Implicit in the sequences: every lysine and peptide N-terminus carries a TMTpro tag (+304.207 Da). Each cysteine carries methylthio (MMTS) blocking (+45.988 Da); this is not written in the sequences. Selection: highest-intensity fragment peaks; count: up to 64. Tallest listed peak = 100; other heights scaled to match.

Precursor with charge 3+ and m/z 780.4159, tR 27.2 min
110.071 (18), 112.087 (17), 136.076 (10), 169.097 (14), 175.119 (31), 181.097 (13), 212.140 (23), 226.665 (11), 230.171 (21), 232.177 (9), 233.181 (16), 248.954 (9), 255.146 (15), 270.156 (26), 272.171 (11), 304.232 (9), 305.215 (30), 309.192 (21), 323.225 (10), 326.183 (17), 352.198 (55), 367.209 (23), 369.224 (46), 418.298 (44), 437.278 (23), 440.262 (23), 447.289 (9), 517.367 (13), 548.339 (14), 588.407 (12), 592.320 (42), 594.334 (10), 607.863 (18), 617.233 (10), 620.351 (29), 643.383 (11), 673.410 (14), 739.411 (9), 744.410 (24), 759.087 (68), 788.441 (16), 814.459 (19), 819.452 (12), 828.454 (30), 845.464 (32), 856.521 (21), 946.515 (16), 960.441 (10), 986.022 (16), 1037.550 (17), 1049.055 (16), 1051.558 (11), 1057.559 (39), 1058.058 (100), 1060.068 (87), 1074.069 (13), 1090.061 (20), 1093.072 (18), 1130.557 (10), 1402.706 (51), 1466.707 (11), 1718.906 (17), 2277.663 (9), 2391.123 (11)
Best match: IVAERPGTNSTGPAPM[Oxidation]APPR
Chance of being right: 0.99
Modified residues: oxidation on M16 | Formula: C94[13C]7H168N28[15N]2O31S | Error: -5.5 ppm | Cleavages seen: 10 of 19 | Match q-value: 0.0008 | Source protein: Transcription intermediary factor 1-beta (TRIM28, Q13263) | Position in protein: 408-427 | Neutral mass: 2338.226 Da
Matched peaks: 112.087 -> R-NH3 immonium | 175.119 -> y_1 | 255.146 -> y_2-NH3 | 272.171 -> y_2 | 305.215 -> whole tag | 352.198 -> y_3-NH3 | 369.224 -> y_3 | 418.298 -> b_1 | 437.278 -> b_5^2+ | 440.262 -> y_4 | 517.367 -> b_2 | 588.407 -> b_3 | 620.351 -> y_6-CH4SO | 744.410 -> b_12^2+ | 759.087 -> p-CH4SO^3+ | 788.441 -> y_8-CH4SO | 819.452 -> b_14-H2O^2+ | 828.454 -> b_14^2+ | 845.464 -> y_9-CH4SO | 856.521 -> b_5-NH3 | 946.515 -> y_10-CH4SO | 986.022 -> b_17^2+ | 1074.069 -> b_19-H2O^2+ | 1402.706 -> y_15-CH4SO | 1466.707 -> y_15

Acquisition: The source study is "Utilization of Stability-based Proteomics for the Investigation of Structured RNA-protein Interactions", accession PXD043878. Sample: Homo sapiens. The sample: strain: LNCaP; material: nuclear lysate. Digestion of the proteins employed trypsin. Fragment spectra were generated by HCD and measured on Orbitrap Exploris 480.